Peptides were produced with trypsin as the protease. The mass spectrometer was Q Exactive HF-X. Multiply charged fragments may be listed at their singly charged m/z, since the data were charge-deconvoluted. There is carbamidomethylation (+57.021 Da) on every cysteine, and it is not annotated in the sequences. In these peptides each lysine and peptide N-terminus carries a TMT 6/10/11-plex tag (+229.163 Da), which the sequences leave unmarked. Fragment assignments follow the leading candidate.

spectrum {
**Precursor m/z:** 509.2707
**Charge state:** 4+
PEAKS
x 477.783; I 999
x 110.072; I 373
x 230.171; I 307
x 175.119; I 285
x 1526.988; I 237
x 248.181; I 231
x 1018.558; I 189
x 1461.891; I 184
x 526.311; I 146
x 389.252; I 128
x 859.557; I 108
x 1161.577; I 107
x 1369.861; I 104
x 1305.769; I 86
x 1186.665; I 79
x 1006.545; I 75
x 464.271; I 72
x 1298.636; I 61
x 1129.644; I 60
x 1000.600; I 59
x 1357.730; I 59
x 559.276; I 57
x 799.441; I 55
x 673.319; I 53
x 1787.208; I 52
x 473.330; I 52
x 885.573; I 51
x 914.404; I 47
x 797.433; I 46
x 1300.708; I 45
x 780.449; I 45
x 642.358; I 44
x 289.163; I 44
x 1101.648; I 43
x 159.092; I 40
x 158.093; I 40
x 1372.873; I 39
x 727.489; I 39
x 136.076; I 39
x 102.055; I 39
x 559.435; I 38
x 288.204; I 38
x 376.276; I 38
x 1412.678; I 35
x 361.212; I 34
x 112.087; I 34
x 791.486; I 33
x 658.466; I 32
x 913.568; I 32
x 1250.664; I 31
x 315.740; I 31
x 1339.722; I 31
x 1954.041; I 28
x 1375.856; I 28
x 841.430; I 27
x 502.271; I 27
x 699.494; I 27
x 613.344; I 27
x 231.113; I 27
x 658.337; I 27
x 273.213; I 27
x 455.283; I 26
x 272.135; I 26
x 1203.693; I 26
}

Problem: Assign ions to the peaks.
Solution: 175.119 y1 +R, 288.204 y2 +I, 389.252 y3 +T, 526.311 y4 +H, 613.344 y5 +S, 841.430 y8 +GNG, 791.486 b3 +KGM[Oxidation], 1250.664 b7, 158.093 y1-NH3, 727.489 b3-CH4SO, 913.568 b4-CH4SO, 1000.600 b5-CH4SO, 1129.644 b6-CH4SO, 1186.665 b7-CH4SO, 1300.708 b8-CH4SO, 1357.730 b9-CH4SO, 559.435 a1, 102.055 immonium E, 110.072 immonium H, 112.087 immonium R-NH3, 159.092 immonium W, 230.171 cleaved tag

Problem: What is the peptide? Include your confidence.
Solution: {"KGM[Oxidation]WSEGNGSHTIR": 0.99}

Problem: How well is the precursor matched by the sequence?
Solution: Error in ppm: +0.9 (calculated m/z 509.2702).

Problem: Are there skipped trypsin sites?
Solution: Yes, 1: after K1.

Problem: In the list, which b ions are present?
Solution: b3 and b7.